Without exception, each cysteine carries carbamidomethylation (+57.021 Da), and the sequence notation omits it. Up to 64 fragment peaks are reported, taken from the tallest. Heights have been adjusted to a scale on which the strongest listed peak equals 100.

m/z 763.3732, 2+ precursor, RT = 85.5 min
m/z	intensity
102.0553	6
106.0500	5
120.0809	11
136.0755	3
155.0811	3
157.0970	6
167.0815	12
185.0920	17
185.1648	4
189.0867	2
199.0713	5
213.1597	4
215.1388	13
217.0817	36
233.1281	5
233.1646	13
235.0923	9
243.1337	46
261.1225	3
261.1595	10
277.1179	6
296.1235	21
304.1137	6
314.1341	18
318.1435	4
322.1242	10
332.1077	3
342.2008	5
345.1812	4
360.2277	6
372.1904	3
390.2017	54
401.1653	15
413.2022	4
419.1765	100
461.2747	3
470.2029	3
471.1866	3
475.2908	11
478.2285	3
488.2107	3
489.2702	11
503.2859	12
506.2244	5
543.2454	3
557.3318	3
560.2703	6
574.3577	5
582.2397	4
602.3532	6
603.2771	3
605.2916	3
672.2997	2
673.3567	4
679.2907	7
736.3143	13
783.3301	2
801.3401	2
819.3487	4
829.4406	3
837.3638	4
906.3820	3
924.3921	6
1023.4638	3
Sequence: LEFIVSTGPYPSES [0.99]
Share of listed intensity explained: 89%
Cleavages seen: 12 of 13
Protein: Protein-glutamine gamma-glutamyltransferase E (TGM3, Q08188)
Species: Homo sapiens
Neutral mass: 1524.732 Da
Annotated peaks:
| m/z | ion |
|---|---|
| 106.0500 | y1 |
| 235.0923 | y2 |
| 322.1242 | y3 |
| 419.1765 | y4 |
| 582.2397 | y5 |
| 679.2907 | y6 |
| 736.3143 | y7 |
| 837.3638 | y8 |
| 924.3921 | y9 |
| 1023.4638 | y10 |
| 243.1337 | b2 |
| 390.2017 | b3 |
| 503.2859 | b4 |
| 602.3532 | b5 |
| 217.0817 | y2-H2O |
| 304.1137 | y3-H2O |
| 401.1653 | y4-H2O |
| 819.3487 | y8-H2O |
| 906.3820 | y9-H2O |
| 372.1904 | b3-H2O |
| 829.4406 | b8-H2O |
| 215.1388 | a2 |
| 475.2908 | a4 |
| 574.3577 | a5 |
| 155.0811 | int GP |
| 157.0970 | int PS-CO |
| 167.0815 | int PS-H2O |
| 185.0920 | int PS |
| 185.1648 | int IV-CO |
| 189.0867 | int ST |
| 213.1597 | int IV |
| 233.1281 | int PY-CO |
| 233.1646 | int FI-CO |
| 261.1225 | int PY |
| 261.1595 | int FI |
| 277.1179 | int EF |
| 296.1235 | int PSE-H2O |
| 314.1341 | int PSE |
| 318.1435 | int GPY |
| 360.2277 | int FIV |
| 489.2702 | int EFIV |
| 102.0553 | E immonium |
| 120.0809 | F immonium |
| 136.0755 | Y immonium |

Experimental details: Material from Homo sapiens was analysed. Fragmentation technique: HCD.